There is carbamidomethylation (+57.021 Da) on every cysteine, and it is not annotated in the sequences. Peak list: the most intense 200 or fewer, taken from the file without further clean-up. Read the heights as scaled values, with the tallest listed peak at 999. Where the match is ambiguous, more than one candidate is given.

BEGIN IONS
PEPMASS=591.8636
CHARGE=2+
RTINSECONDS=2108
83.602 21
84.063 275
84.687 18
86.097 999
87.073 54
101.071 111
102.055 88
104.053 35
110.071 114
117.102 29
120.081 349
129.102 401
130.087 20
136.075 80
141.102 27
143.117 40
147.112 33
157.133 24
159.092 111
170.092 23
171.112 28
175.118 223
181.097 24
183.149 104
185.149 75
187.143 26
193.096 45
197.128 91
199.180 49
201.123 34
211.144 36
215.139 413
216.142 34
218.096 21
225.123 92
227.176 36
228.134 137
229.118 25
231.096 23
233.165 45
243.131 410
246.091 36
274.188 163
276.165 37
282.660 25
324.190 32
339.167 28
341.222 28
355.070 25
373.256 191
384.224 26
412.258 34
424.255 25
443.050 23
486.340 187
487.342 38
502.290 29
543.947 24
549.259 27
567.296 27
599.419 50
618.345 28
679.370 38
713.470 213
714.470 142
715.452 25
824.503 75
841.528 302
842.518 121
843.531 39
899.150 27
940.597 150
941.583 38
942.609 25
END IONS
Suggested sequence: ELVQNLLVVR
Probability correct: 0.99
Elemental formula: C53H95N15O15; Calculated mass: 1181.7132 Da; Precursor error: -0.5 ppm; Bonds covered: 8 of 9; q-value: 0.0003; Order taken from the database: E1-L2
Fragment annotation:
86.097  L/I immonium
101.071  Q immonium
102.055  a1
175.118  y1
199.180  internal-LL-CO
215.139  a2
216.142  a2 isotope
225.123  b2-H2O
227.176  internal-LL
228.134  internal-VQ
243.131  b2
274.188  y2
324.190  b3-H2O
373.256  y3
486.340  y4
487.342  y4 isotope
599.419  y5
679.370  b6-H2O
713.470  y6
714.470  y6 isotope
824.503  y7-NH3
841.528  y7
940.597  y8

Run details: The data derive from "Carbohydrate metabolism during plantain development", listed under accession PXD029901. The origin of the sample is Musa AAB Group. Fruit pulp proteomes of two plantain banana cultivars were followed from bunch emergence to maturity to study starch and sugar synthesis and breakdown. Five plants per cultivar were sampled repeatedly, one fruit per plant, at successive weeks after bunch emergence (6 to 12 weeks analysed by proteomics), combined with metabolite quantification and flux modelling. The sample: material: fruit pulp; extract: phenol extraction, ammonium acetate precipitation, tryptic digest. Proteins were subjected to digestion with trypsin. Source instrument: Q Exactive.